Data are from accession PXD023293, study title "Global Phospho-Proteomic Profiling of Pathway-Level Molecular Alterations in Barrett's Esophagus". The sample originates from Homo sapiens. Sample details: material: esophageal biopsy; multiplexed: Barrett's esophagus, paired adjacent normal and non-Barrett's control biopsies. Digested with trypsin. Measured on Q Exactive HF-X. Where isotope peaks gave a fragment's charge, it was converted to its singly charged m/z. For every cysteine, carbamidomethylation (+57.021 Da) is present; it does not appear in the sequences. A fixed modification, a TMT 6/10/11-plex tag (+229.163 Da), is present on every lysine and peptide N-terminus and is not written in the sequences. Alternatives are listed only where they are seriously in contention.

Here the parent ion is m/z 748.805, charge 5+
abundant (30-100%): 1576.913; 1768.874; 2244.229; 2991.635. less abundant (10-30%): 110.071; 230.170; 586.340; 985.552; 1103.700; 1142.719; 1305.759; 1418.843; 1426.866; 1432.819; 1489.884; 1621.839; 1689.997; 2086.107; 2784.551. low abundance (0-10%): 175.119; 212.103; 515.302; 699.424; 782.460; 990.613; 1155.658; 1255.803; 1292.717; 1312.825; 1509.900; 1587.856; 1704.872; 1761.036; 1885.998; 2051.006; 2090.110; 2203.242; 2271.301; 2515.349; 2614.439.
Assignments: 175.119 = y1; 990.613 = y6; 1103.700 = y7; 1305.759 = y9; 1418.843 = y10; 1489.884 = y11; 1576.913 = y12; 1689.997 = y13; 1761.036 = y14; 515.302 = b3; 586.340 = b4; 699.424 = b5; 985.552 = b8; 1155.658 = b10; 1292.717 = b11; 1621.839 = b14; 1768.874 = b15; 2051.006 = b18; 782.460 = b6-H2O; 1704.872 = b15-CH4SO; 212.103 = int. PN; 110.071 = imm. H; 230.170 = intact tag
What it could be:
  VADALTNAVAHVDDM(ox)PNALSALSDLHAHKLR 0.99
Modifications: oxidation on M15
Elemental formula: C156[13C]8H269N45[15N]2O50S
Monoisotopic mass: 3738.9881 Da
Matched intensity: 57%
Bonds covered: 17 of 30
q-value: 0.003
Taxon: Homo sapiens
Precursor neutral mass: 3738.989 Da
Order not shown by the fragments: V1-D3, T6-A8, V9-A10, V12-D14, P16-N17, S23-D24, H26-L30